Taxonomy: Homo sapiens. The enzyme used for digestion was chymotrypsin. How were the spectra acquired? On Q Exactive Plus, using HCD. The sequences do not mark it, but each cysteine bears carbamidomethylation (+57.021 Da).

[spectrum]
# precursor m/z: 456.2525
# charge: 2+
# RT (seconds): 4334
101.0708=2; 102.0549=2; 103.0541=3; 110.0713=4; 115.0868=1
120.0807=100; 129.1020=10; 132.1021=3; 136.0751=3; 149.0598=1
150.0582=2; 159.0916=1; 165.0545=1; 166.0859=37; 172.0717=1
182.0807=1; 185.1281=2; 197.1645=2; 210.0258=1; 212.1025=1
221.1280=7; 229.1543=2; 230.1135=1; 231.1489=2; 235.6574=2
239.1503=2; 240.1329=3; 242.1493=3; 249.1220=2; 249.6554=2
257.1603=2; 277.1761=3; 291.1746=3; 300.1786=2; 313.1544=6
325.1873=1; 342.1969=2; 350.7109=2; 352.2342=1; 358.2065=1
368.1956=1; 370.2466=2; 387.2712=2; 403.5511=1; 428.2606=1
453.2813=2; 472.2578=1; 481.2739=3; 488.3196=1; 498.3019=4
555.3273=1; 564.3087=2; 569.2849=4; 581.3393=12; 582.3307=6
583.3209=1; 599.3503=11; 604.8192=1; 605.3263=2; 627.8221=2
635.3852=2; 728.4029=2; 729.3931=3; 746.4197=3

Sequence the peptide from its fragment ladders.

Precursor (2+) at m/z 456.2525: neutral mass 910.490 Da.

b-ion ladder, read starting at the N-terminus, from a single proton (1.007):
b2 257.1603: +256.1530 = a gap that could be K + Q
b3 370.2466: +113.0863 = L/I
b4 498.3019: +128.0553 = Q
b5 599.3503: +101.0484 = T
b6 746.4197: +147.0694 = F
Remainder from the last b ion to MH+ minus water: 147.07 = F

That gives [256.1530 Da]LQTFF; these steps do not settle the rest. Each L may be isoleucine.

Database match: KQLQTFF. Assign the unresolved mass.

KQ weighs 256.154, for the gap of 256.1530.
Total: 910.491 Da calculated, 910.490 Da from the precursor.

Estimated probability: 0.98
Interpreted peaks:
101.0708  imm Q
120.0807  imm F
166.0859  y(1)
212.1025  internal-QT-H2O
221.1280  internal-TF-CO
230.1135  internal-QT
239.1503  b(2)-H2O
240.1329  b(2)-NH3
242.1493  internal-QL
249.1220  internal-TF
249.6554  b(4)++
257.1603  b(2)
291.1746  b(5)-H2O++
300.1786  b(5)++
313.1544  y(2)
352.2342  b(3)-H2O
370.2466  b(3)
481.2739  b(4)-NH3
498.3019  b(4)
581.3393  b(5)-H2O
599.3503  b(5)
728.4029  b(6)-H2O
729.3931  b(6)-NH3
746.4197  b(6)